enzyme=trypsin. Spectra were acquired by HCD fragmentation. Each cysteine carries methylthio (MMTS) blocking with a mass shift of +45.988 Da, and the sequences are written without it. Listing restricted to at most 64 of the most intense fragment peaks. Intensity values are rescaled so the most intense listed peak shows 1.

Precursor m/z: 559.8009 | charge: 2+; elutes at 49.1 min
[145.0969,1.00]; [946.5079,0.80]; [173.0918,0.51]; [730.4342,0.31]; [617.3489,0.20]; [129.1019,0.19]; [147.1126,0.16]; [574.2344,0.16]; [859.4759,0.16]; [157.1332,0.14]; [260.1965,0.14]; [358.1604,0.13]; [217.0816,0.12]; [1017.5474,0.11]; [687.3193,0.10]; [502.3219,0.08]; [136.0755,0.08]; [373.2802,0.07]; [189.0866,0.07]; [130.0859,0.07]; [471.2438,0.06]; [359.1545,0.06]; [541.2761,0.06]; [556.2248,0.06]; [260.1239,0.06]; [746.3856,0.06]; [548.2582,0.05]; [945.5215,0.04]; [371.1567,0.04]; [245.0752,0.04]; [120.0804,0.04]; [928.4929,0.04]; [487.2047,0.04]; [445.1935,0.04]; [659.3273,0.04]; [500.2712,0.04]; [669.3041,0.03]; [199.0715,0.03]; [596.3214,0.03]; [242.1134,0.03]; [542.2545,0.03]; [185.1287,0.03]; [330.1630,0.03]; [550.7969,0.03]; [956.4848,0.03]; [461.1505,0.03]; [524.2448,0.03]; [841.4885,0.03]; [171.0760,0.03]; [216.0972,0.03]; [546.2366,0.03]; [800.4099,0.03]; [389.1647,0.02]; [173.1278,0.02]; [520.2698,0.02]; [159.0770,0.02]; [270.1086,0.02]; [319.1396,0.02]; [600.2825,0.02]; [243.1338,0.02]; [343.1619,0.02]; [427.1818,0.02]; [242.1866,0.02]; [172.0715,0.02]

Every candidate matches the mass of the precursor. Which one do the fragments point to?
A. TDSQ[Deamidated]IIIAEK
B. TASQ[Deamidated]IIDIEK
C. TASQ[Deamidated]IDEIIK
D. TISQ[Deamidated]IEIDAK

C, namely TASQ[Deamidated]IDEIIK. Matched fragment ions of the b and y series: 5 for A, 9 for B, 12 for C and 2 for D.

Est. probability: 0.99
Annotation: 145.0969: a2, 946.5079: y8, 173.0918: b2, 730.4342: y6, 617.3489: y5, 129.1019: y1-H2O, 147.1126: y1, 859.4759: y7, 260.1965: y2, 358.1604: int(Q[Deamidated]ID), 217.0816: int(SQ[Deamidated]), 1017.5474: y9, 502.3219: y4, 373.2802: y3, 189.0866: int(SQ[Deamidated]-CO), 130.0859: y1-NH3, 471.2438: int(IDEI), 260.1239: b3, 371.1567: b4-H2O, 245.0752: int(DE), 928.4929: y8-H2O, 487.2047: int(Q[Deamidated]IDE), 445.1935: int(SQ[Deamidated]ID), 500.2712: y9-H2O^2, 199.0715: int(SQ[Deamidated]-H2O), 242.1134: b3-H2O, 330.1630: int(SQ[Deamidated]I), 550.7969: prec-H2O^2, 389.1647: b4, 159.0770: int(AS), 243.1338: int(Q[Deamidated]I), 242.1866: y2-H2O